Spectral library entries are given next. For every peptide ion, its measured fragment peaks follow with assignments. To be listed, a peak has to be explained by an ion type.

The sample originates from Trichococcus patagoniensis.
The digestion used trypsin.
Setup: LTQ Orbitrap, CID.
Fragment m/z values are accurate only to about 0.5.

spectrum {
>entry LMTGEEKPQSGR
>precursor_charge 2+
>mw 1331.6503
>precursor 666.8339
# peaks
545.0:1.00 "y10 2+"
544.2:0.53 "y5"
657.4:0.44 "prec-H2O 2+"
672.3:0.21 "y6"
610.4:0.16 "y11 2+"
1088.4:0.11 "y10"
643.0:0.09 "b6-H2O"
532.1:0.08 "b5"
987.3:0.07 "y9"
801.3:0.06 "y7"
447.2:0.05 "y4"
}
Probability correct: 99%

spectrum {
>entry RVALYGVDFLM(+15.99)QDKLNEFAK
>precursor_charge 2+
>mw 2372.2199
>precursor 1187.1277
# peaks
874.3:1.00 "b8"
1499.6:0.90 "y12"
1524.4:0.73 "b13"
849.4:0.60 "y7"
1114.0:0.53 "b19 2+"
875.4:0.41 "b8 isotope"
1134.4:0.32 "b10"
1525.3:0.30 "b13 isotope"
1500.6:0.25 "y12 isotope"
1135.3:0.13 "b10 isotope"
850.2:0.10 "y7 isotope"
}
Probability correct: 99%

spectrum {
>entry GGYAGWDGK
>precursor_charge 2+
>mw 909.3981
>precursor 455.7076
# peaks
562.3:1.00 "y5"
633.1:0.73 "y6"
348.8:0.70 "b4"
398.7:0.30 "y7 2+"
446.6:0.27 "prec-H2O 2+"
277.8:0.26 "b3"
321.0:0.25 "a4"
505.1:0.12 "y4"
406.0:0.12 "b5"
707.1:0.11 "b7"
592.0:0.10 "b6"
319.2:0.08 "y3"
796.3:0.07 "y7"
764.0:0.03 "b8"
544.3:0.02 "y5-H2O"
689.1:0.02 "b7-H2O"
564.1:0.02 "a6"
}
Probability correct: 99%

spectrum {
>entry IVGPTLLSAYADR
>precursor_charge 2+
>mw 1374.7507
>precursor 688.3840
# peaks
582.1:1.00 "y11 2+"
1163.5:0.83 "y11"
795.3:0.51 "y7"
581.1:0.32 "b6"
682.3:0.31 "y6"
553.9:0.28 "y10 2+"
679.3:0.23 "prec-H2O 2+"
595.4:0.14 "y5"
524.2:0.14 "y4"
563.2:0.14 "b6-H2O"
1106.6:0.12 "y10"
1009.4:0.09 "y9"
852.3:0.09 "b9"
270.0:0.07 "b3"
361.1:0.07 "y3"
1015.4:0.06 "b10"
1145.4:0.05 "y11-H2O"
}
Probability correct: 99%

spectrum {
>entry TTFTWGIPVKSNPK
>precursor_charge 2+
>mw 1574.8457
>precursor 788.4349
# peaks
769.4:1.00 "y7"
939.4:0.62 "y9"
1125.5:0.32 "y10"
779.3:0.27 "prec-H2O 2+"
687.4:0.25 "y12 2+"
613.9:0.14 "y11 2+"
770.3:0.13 "y7 isotope"
1226.5:0.12 "y11"
882.4:0.10 "y8"
940.6:0.08 "y9 isotope"
676.1:0.08 "b6-H2O"
563.3:0.06 "y10 2+"
751.2:0.05 "y7-H2O"
1126.3:0.04 "y10 isotope"
573.3:0.04 "y5"
1227.6:0.04 "y11 isotope"
864.5:0.03 "y8-H2O"
883.4:0.03 "y8 isotope"
}
Probability correct: 99%

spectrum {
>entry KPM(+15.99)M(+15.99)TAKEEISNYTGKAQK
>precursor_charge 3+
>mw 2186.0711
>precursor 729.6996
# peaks
687.2:1.00 "y18 3+"
1021.0:0.41 "b18 2+ or y18-H2O 2+"
996.3:0.40 "y9"
1030.1:0.33 "y18 2+"
596.4:0.26 "b10 2+"
632.2:0.24 "y6"
909.4:0.17 "y8"
795.3:0.16 "y7"
981.3:0.13 "y17 2+"
}
Probability correct: 99%